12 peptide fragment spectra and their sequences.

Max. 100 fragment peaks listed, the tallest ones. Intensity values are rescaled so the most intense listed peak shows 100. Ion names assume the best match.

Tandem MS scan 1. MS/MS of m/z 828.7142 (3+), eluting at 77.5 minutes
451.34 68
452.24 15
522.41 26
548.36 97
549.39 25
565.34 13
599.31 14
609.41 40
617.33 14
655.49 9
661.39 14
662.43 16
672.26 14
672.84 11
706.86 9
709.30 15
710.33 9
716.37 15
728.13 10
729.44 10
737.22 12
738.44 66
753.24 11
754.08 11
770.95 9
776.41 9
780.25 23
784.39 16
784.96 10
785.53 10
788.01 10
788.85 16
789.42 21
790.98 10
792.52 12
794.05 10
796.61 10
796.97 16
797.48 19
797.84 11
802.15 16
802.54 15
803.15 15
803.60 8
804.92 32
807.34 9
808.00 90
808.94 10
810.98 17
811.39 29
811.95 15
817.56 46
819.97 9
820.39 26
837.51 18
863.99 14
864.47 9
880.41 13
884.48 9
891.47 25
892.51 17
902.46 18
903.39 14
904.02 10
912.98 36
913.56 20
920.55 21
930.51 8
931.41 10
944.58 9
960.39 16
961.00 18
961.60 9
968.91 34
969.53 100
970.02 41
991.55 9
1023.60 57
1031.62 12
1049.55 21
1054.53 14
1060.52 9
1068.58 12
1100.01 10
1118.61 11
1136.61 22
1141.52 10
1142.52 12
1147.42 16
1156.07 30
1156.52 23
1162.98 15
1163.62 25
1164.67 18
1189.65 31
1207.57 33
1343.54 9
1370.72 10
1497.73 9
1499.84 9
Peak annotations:
ion	m/z
y3 +YIR	451.34
y4 +P	548.36
y5 +N	662.43
y6 +N	776.41
y7 +D	891.47
y8 +Y	1054.53
y9 +S	1141.52
b2 +(tmtpro)-FL	565.34
b9	1343.54
b9++	672.26
b11++ +SY	797.48
b14++ +DNN	968.91
b6-H2O	920.55
b7-H2O	1049.55
y11++ or b4	709.30
y4 M+1	549.39
y7 M+1	892.51
Candidates, best first:
* (tmtpro)-FLGSNDEEM(ox)SYDNNPYIR: 0.90

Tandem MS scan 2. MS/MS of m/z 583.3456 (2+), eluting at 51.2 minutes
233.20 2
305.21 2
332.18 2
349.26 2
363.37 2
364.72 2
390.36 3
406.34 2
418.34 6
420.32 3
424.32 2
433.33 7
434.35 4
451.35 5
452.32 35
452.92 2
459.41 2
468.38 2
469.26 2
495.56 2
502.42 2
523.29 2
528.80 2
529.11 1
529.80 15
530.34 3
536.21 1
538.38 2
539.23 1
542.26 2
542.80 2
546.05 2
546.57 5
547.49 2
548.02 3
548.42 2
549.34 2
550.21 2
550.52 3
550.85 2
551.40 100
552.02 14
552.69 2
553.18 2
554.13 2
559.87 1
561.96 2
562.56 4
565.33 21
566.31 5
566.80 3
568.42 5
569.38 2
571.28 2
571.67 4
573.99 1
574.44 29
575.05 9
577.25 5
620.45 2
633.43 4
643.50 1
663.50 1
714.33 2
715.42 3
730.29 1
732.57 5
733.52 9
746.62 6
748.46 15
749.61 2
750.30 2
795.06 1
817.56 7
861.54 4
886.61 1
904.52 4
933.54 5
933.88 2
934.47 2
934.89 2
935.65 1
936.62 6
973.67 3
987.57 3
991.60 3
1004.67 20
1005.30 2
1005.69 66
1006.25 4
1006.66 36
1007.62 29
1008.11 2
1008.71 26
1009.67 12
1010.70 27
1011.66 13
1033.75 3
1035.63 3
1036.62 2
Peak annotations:
ion	m/z
y4	420.32
y6 +SL	620.45
y7 +Q	748.46
b1 +(tmtpro)-I	418.34
b2 +Q	546.57
b3 +S	633.43
b4 +L	746.62
b5 +A	817.56
b6 +S	904.52
b7 +S	991.60
b7-H2O	973.67
a1	390.36
parent-H2O++	574.44
b2 M+1	547.49
y7 M+1	749.61
Candidates, best first:
* (tmtpro)-IQSLASSR: 0.90

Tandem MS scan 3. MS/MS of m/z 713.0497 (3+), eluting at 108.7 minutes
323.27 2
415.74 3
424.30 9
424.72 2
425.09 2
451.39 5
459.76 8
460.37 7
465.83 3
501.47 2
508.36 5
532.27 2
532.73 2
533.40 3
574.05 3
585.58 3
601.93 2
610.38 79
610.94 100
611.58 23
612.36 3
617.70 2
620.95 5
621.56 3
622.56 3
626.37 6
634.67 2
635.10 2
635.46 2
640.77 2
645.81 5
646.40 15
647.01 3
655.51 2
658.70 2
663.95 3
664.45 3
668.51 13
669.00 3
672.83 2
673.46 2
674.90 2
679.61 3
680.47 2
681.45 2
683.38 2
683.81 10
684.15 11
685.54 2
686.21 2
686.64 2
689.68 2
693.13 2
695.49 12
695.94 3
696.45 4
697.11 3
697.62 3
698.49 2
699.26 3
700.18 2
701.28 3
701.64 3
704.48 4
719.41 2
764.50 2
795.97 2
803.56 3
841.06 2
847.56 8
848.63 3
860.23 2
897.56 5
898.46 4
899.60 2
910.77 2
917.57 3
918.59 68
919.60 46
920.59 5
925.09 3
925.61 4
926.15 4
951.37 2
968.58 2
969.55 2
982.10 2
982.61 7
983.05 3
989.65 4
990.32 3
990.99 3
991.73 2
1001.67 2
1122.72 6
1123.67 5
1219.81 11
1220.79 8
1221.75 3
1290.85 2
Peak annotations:
ion	m/z
y7	897.56
y8 +A	968.58
y10 +PG	1122.72
y11 +P	1219.81
y11++	610.38
y14++ +WEA	803.56
b4	847.56
b4++	424.30
b5 +A	918.59
b9++	620.95
b4 M+1	848.63
b5 M+1	919.60
y10 M+1	1123.67
y11 M+1	1220.79
Candidates, best first:
* (tmtpro)-LNWEAPPGAFDSFLLR: 0.99

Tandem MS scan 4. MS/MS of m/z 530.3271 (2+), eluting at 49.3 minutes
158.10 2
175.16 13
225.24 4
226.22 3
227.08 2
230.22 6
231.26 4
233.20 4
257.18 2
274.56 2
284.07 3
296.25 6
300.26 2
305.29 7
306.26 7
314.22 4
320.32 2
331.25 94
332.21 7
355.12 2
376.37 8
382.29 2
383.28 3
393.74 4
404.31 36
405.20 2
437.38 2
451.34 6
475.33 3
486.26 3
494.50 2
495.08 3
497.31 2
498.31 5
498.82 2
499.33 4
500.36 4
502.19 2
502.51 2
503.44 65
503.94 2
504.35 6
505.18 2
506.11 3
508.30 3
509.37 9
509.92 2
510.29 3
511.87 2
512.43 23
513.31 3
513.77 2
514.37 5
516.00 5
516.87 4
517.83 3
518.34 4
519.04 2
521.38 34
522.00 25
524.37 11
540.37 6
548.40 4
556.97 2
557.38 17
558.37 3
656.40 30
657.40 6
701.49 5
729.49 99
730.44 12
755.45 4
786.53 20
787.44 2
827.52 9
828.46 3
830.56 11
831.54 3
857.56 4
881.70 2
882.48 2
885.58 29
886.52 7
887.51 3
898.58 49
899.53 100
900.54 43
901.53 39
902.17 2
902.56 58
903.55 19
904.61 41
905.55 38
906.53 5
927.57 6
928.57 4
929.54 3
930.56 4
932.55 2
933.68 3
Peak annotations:
ion	m/z
y1 +R	175.16
y3 +GV	331.25
y5 +PE	557.38
y6 +V	656.40
b1 +(tmtpro)-V	404.31
b2 +V	503.44
b4 +PE	729.49
b5 +G	786.53
b6 +V	885.58
y1-NH3	158.10
y3-NH3	314.22
y5-NH3	540.37
a1	376.37
a2	475.33
a4	701.49
parent-H2O++	521.38
b1 M+1	405.20
y5 M+1	558.37
y6 M+1	657.40
b4 M+1	730.44
b5 M+1	787.44
b6 M+1	886.52
Candidates, best first:
* (tmtpro)-VVPEGVR: 0.99

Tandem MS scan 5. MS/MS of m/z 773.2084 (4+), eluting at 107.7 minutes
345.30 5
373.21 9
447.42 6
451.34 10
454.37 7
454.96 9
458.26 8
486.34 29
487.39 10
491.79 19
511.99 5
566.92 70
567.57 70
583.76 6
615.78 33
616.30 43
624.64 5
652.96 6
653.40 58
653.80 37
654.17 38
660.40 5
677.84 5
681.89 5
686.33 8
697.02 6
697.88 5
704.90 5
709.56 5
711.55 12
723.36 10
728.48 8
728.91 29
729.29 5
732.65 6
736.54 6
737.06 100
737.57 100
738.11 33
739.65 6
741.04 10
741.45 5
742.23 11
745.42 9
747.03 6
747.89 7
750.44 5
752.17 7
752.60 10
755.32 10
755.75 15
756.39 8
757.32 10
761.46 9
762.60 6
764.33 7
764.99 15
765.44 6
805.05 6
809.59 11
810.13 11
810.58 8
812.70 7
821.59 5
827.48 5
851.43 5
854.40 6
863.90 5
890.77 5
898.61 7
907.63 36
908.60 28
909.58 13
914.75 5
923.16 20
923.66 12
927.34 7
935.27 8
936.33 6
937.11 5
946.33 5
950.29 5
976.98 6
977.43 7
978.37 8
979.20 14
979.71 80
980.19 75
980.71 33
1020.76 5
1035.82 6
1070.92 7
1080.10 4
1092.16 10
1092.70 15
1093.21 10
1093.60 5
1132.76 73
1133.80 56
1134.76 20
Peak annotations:
ion	m/z
y4	486.34
y6 +QP	711.55
y8 +PV	907.63
y10 +GA	1035.82
y11 +P	1132.76
y11++	566.92
y13++ +FI	697.02
y14++ +A	732.65
y16++ +PG	809.59
b7++	737.06
b11++	923.16
b12++ +I	979.71
b15++ +PGA	1092.16
y4 M+1	487.39
y11 M+1	1133.80
Candidates, best first:
* (tmtpro)-TC(cam)LITFK(tmtpro)PGAFIPGAPVQPVVLR: 0.99

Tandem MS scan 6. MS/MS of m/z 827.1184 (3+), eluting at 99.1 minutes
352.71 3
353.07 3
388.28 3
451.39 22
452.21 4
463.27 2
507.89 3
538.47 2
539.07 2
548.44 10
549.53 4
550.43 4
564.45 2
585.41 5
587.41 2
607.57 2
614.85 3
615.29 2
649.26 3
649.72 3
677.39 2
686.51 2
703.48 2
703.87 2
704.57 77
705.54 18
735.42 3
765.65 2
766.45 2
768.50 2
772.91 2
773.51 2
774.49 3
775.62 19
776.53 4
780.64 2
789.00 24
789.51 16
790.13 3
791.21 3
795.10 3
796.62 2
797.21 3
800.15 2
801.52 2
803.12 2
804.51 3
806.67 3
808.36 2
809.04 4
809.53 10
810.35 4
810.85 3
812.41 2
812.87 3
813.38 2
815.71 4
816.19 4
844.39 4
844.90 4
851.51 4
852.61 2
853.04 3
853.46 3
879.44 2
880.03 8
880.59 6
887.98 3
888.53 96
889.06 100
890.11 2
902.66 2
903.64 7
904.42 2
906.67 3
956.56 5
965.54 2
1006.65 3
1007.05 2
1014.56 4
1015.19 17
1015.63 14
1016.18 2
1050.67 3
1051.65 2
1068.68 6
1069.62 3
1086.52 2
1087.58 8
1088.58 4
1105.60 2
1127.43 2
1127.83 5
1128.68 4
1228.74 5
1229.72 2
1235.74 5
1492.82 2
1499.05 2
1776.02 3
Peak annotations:
ion	m/z
y1 +K(tmtpro)	451.39
y3 +GV	607.57
y4 +P	704.57
y5 +A	775.62
y6 +Q	903.64
y7 +F	1050.67
b5	851.51
b6 +Y	1014.56
b7 +L	1127.83
b8 +T	1228.74
b11++ +SNF	789.00
b12++ +Q	853.04
b13 +A	1776.02
b13++	888.53
b16++ +PGV	1015.19
y4-H2O	686.51
b15-H2O++	956.56
y1 M+1	452.21
y4 M+1	705.54
y5 M+1	776.53
b5 M+1	852.61
y7 M+1	1051.65
b7 M+1	1128.68
b8 M+1	1229.72
Candidates, best first:
* (tmtpro)-DVFANYLTSNFQAPGVK(tmtpro): 0.99

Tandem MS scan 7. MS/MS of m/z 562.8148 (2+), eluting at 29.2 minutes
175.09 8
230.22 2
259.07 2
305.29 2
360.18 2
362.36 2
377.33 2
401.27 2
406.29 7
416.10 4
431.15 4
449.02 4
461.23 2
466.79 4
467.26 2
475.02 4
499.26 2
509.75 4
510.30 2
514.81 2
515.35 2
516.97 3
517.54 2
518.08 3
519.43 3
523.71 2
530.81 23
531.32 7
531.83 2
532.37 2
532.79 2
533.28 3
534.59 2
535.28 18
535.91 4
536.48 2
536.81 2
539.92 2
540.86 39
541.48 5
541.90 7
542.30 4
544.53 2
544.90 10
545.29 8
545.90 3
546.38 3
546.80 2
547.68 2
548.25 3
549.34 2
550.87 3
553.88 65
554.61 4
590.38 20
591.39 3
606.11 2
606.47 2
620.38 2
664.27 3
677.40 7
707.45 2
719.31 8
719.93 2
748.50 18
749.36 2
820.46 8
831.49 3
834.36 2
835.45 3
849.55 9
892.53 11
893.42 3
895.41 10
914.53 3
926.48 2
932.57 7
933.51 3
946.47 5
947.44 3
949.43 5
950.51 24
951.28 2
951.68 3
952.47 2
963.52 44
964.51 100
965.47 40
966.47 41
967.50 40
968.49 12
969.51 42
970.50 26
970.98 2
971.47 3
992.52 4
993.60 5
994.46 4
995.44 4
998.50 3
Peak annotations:
ion	m/z
y1 +R	175.09
y5	519.43
y6 +A	590.38
y7 +E	719.31
b1 +(tmtpro)-T	406.29
b2 +E	535.28
b3 +A	606.47
b4 +A	677.40
b5 +A	748.50
b6 +T	849.55
b7 +T	950.51
b6-H2O	831.49
b7-H2O	932.57
parent-H2O++	553.88
y6 M+1	591.39
b5 M+1	749.36
b7-H2O M+1	933.51
Candidates, best first:
* (tmtpro)-TEAAATTR: 0.99

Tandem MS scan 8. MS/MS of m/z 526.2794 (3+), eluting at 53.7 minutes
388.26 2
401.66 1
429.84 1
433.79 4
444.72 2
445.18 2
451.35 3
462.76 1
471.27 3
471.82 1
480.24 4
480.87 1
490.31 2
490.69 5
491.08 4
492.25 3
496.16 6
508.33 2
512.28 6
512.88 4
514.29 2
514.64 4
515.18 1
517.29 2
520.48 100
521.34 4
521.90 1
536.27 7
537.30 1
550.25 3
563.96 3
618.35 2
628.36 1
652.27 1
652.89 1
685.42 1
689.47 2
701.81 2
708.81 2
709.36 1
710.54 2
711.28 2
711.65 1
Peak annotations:
ion	m/z
b2 +(tmtpro)-AC(cam)	536.27
a2	508.33
parent-H2O+++	520.48
b2 M+1	537.30
Candidates, best first:
* (tmtpro)-AC(cam)PPGTAAC(cam)LVR: 0.90

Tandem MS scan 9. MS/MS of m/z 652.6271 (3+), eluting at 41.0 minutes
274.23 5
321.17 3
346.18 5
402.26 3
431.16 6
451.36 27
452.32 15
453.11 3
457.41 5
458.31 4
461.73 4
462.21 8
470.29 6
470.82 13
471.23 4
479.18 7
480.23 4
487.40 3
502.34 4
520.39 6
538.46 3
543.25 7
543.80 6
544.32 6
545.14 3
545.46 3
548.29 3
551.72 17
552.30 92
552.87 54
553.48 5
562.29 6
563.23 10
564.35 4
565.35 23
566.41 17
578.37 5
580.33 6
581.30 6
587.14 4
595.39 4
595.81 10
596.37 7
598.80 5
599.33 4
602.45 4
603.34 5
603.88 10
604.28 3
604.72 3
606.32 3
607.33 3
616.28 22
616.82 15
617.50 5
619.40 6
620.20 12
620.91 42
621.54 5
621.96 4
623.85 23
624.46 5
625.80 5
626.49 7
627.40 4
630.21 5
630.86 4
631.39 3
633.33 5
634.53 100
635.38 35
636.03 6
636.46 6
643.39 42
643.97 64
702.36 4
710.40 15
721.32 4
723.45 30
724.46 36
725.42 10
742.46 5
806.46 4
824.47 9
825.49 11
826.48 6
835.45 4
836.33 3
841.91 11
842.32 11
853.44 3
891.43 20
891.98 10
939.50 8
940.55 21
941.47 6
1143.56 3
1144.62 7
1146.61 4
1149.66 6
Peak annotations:
ion	m/z
y2 +VR	274.23
y4 +GA	402.26
y7 +DPQ	742.46
y11++	623.85
b4	710.40
b13++	841.91
b14++ +V	891.43
a3	581.30
a6	939.50
Candidates, best first:
* (tmtpro)-SGC(cam)TPC(cam)SC(cam)DPQGAVR: 0.90

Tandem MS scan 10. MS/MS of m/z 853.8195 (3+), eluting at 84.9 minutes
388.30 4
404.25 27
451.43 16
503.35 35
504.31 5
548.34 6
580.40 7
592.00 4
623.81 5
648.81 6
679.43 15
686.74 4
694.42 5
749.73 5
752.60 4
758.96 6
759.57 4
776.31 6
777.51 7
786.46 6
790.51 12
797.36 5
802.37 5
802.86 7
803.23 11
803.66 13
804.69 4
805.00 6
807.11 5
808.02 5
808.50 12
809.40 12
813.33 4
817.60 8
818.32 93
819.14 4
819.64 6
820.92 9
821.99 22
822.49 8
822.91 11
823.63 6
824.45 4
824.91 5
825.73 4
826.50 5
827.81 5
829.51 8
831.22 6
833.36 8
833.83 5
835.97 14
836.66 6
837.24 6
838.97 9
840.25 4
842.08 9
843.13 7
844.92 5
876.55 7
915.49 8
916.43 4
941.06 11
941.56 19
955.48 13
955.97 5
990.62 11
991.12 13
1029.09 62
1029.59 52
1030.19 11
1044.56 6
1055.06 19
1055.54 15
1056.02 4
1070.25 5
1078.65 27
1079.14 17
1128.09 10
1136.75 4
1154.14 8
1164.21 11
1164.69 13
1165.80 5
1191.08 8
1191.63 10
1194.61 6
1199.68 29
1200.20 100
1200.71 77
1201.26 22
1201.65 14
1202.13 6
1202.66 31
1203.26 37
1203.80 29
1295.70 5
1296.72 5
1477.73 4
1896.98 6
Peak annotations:
ion	m/z
y1 +K(tmtpro)	451.43
y2 +E	580.40
y3 +V	679.43
y4 +E	808.50
y5 +F	955.48
y6++ +K(tmtpro)	694.42
y12++	1029.09
y13++ +V	1078.65
b1 +(tmtpro)-V	404.25
b2 +V	503.35
b5 +PGE	786.46
b6 +E	915.49
b7 +E	1044.56
b9++ +QK(tmtpro)	803.23
b10++ +F	876.55
b11++ +E	941.06
b12++ +V	990.62
b13++ +E	1055.06
y4-H2O	790.51
b2 M+1	504.31
b6 M+1	916.43
Candidates, best first:
* (tmtpro)-VVPGEEEQK(tmtpro)FEVEK(tmtpro): 0.99

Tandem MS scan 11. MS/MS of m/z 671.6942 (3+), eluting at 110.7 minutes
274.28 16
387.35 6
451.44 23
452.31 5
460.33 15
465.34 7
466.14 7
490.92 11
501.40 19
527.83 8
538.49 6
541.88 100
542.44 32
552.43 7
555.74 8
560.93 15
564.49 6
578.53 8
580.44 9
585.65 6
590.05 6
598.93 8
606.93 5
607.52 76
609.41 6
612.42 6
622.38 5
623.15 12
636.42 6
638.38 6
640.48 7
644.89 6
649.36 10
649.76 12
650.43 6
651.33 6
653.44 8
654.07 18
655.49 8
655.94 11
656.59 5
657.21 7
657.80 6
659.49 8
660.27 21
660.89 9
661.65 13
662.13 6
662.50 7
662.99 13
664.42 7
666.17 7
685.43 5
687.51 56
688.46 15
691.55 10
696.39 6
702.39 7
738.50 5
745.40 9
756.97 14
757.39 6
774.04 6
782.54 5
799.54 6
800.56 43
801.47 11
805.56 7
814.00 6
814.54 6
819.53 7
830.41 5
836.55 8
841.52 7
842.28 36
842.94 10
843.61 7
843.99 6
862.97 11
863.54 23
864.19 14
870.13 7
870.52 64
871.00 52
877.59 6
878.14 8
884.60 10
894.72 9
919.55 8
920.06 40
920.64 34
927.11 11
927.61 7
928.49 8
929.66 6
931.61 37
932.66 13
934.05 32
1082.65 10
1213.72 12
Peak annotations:
ion	m/z
y2 +VR	274.28
y3 +L	387.35
y4 +N	501.40
y5 +W	687.51
y6 +I	800.56
y7 +M	931.61
b1 +(tmtpro)-C(cam)	465.34
b2 +L	578.53
b3 +L	691.55
b4 +N	805.56
b5 +N	919.55
b5++	460.33
b6 +Y	1082.65
b6++	541.88
b7 +M	1213.72
b7++	607.52
b9++ +IW	756.97
b10++ +N	814.00
b11++ +L	870.52
b12++ +V	920.06
y5 M+1	688.46
y6 M+1	801.47
y7 M+1	932.66
Candidates, best first:
* (tmtpro)-C(cam)LLNNYMIWNLVR: 0.99

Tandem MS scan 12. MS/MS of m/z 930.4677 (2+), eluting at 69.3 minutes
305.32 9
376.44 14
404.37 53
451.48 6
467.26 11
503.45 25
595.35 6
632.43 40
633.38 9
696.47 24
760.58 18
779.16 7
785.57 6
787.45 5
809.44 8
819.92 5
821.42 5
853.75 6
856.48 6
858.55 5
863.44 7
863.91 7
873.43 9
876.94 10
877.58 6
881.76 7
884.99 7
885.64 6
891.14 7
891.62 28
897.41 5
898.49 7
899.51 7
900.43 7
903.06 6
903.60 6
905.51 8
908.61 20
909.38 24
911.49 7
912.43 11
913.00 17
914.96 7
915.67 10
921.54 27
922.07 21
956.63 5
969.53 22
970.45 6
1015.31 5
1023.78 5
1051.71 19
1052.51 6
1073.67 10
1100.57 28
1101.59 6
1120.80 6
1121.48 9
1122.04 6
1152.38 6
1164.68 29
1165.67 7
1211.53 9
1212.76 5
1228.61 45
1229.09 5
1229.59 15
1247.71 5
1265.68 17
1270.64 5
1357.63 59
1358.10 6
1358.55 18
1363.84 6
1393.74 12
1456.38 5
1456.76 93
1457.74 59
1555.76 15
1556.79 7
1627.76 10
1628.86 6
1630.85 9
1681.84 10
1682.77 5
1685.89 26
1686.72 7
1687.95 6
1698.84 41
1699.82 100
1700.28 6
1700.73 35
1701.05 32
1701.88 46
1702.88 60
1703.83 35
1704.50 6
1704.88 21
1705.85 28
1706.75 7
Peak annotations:
ion	m/z
y3 +YER	467.26
y4 +Q	595.35
y5 +T	696.47
y6 +I	809.44
y7 +C(cam)	969.53
y8 +M	1100.57
y9 +Q	1228.61
y10 +E	1357.63
y11 +V	1456.76
b1 +(tmtpro)-V	404.37
b2 +V	503.45
b3 +E	632.43
b4 +Q	760.58
b5 +M	891.62
b6 +C(cam)	1051.71
b7 +I	1164.68
b8 +T	1265.68
b9 +Q	1393.74
b11 +YE	1685.89
y9-NH3	1211.53
b5-H2O	873.43
b8-H2O	1247.71
a1	376.44
parent-H2O++	921.54
b3 M+1	633.38
y7 M+1	970.45
b6 M+1	1052.51
y8 M+1	1101.59
b7 M+1	1165.67
y11 M+1	1457.74
b11 M+1	1686.72
Candidates, best first:
* (tmtpro)-VVEQMC(cam)ITQYER: 0.99

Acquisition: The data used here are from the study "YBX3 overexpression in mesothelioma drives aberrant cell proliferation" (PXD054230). Taxon: Homo sapiens. The study examines changes in RNA-binding proteins in malignant pleural mesothelioma using orthogonal organic phase separation (OOPS). Interfaces (RNA-bound proteins) and inputs (total proteome) of three patient-derived mesothelioma cell lines and healthy primary control cells grown under standard conditions were TMT-multiplexed and analysed, with each deposited result covering all cell lines. Experimental condition: material: cultured cells; extract: OOPS interface (RNA-bound proteins); mixed conditions: mesothelioma patient-derived cell lines 7T, 8T, 13T and healthy primary control cells. Protein cleavage by trypsin. Fragmentation was carried out by CID, with Orbitrap Fusion Lumos as the instrument. Fragment tolerance: 0.5 m/z.